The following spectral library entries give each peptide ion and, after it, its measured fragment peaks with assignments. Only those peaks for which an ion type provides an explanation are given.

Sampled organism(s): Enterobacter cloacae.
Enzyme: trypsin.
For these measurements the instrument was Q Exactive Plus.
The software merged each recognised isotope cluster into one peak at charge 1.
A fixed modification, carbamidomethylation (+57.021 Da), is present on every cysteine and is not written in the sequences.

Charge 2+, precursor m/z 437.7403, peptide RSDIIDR
86.097	88	imm(L/I)
88.040	3	imm(D)
112.087	10	imm(R-NH3)
157.109	4	y1-H2O
158.093	9	y1-NH3
175.119	100	y1
273.120	5	y2-NH3
342.143	3	b3-NH3
359.168	13	b3
428.739	4	prec-H2O^2
455.223	3	b4-NH3
472.251	9	b4
516.318	8	y4
585.338	4	b5
683.333	4	b6-NH3
700.364	25	b6
718.376	10	y6
Est. probability: 98%